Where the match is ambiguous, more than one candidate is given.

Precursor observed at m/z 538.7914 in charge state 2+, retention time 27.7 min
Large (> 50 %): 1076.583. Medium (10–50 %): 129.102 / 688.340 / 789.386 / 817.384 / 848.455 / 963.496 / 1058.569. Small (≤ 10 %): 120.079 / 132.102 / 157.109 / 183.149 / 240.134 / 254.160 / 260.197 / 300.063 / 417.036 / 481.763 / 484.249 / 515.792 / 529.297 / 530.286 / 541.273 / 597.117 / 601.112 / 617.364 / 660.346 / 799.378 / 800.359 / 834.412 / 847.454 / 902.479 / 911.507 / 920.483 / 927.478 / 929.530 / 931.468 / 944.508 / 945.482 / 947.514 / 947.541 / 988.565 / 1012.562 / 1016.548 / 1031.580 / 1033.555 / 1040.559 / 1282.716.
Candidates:
* RPTEGFEKL | 99%
Mass error: +1.9 ppm
Matched intensity: 26%
Bonds covered: 6 of 8
Measured neutral mass: 1075.568 Da
Order not shown by the fragments: R1-P2, T3-E4
Annotated peaks: Imm-F 120.079 | y1 132.102 | b2 254.160 | y2 260.197 | b4 484.249 | b5 541.273 | a6 660.346 | b6 688.340 | a7 789.386 | b7-H2O 799.378 | b7-NH3 800.359 | b7 817.384 | b8-H2O 927.478 | b8 945.482

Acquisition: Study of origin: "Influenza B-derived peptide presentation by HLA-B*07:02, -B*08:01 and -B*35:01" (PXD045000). Species sampled: Homo sapiens. Experimental condition: strain: C1R.B*07:02; material: B-lymphoblastoid cells; genotype: transfected with HLA-B*07:02; treatment: uninfected; extract: HLA class I peptides immunopurified with W6/32 antibody; fraction: pool 4. The peptides under study were measured in the absence of a protease digestion step. Acquired on Q Exactive.